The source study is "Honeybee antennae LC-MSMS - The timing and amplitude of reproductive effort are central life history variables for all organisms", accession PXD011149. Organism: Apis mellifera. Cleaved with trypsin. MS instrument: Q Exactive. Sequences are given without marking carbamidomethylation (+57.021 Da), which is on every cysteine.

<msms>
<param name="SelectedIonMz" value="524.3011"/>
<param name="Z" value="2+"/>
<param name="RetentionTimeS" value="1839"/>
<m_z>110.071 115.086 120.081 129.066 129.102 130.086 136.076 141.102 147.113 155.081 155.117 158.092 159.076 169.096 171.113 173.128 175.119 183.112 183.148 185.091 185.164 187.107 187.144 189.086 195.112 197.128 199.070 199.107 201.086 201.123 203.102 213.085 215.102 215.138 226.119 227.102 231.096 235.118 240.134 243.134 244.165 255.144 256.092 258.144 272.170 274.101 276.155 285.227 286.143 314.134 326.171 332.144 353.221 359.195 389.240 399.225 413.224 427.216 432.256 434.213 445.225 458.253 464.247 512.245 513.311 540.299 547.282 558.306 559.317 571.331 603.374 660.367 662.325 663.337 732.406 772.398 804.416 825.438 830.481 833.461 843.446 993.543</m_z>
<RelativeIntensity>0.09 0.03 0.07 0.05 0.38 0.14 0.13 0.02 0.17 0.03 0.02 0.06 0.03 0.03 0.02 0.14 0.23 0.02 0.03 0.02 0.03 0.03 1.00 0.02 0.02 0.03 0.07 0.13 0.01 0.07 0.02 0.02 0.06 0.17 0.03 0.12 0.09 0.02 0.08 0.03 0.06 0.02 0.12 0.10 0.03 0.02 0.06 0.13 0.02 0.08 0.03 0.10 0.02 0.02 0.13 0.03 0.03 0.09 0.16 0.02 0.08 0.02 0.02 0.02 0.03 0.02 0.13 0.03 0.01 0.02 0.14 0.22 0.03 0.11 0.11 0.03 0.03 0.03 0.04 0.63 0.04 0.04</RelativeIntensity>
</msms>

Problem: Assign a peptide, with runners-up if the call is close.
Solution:
1) TLTETLLEK	near certain, 99%

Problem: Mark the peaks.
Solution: 187.14: a2, 833.46: y7, 129.10: y1-H2O, 215.14: b2, 147.11: y1, 130.09: y1-NH3, 603.37: y5, 389.24: y3, 732.41: y6, 258.14: y2-H2O, 332.14: int TET, 231.10: int TE, 427.22: b4-H2O, 445.23: b4, 314.13: int TET-H2O, 276.16: y2, 243.13: int LE, 197.13: b2-H2O, 203.10: int TE-CO, 213.09: int TE-H2O

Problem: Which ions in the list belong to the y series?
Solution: y1, y2, y3, y5, y6 and y7.

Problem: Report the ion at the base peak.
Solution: Identity of m/z 187.144: a2 - the first 2 residues (TL), charge 1+, minus CO.

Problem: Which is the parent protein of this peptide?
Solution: Endophilin-A (LOC408623, A0A7M7MS69), residues 254 to 262.

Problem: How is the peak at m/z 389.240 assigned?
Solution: Ion: y3. m/z: 389.240. Corresponds to the last 3 residues (LEK), charge 1+.